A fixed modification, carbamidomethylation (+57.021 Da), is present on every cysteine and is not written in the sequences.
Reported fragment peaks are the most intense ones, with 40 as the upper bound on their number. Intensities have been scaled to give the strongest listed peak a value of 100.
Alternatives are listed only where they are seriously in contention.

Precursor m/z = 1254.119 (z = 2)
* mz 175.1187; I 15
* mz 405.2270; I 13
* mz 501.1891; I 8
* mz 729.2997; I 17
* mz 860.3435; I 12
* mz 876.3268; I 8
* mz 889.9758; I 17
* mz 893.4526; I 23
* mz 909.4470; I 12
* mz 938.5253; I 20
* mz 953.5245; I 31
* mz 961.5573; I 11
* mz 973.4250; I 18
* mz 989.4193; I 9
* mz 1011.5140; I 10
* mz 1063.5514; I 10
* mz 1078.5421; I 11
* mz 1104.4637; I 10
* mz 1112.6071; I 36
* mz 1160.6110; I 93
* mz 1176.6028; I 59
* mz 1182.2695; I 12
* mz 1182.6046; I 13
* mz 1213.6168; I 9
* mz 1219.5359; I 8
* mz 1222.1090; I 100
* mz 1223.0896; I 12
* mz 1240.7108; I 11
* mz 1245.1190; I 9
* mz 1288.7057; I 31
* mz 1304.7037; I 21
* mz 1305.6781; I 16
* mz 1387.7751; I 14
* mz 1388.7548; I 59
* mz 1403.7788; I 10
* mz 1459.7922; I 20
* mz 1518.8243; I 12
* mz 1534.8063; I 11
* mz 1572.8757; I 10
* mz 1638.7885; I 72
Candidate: DIQEGADMLM[Oxidation]VKPGLPYLDMVR
Posterior probability: 70%
Next best: DIQEGADM[Oxidation]LMVKPGLPYLDMVR, 30%
Source protein: Delta-aminolevulinic acid dehydratase (Alad, P10518)
Organism: Mus musculus
Peaks accounted for (best match): y1 at 175.1187; y3 at 405.2270; b7 at 729.2997; b8 at 860.3435; y15 2+ at 889.9758; y7 at 893.4526; b9 at 973.4250; y18 2+ at 1011.5140; y9 at 1063.5514; y10 at 1160.6110; b11 at 1219.5359; parent-H2O 2+ at 1245.1190; y11 at 1288.7057; y12 at 1387.7751; y13 at 1534.8063

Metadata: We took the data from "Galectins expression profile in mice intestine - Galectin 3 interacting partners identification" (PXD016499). Source species: Mus musculus. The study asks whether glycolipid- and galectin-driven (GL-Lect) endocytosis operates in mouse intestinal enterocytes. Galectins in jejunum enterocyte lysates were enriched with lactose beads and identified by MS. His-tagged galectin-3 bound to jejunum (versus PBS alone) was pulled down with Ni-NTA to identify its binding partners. The sample: strain: C57BL/6; material: jejunum enterocytes. The proteins had been digested by trypsin. Dissociation method: HCD.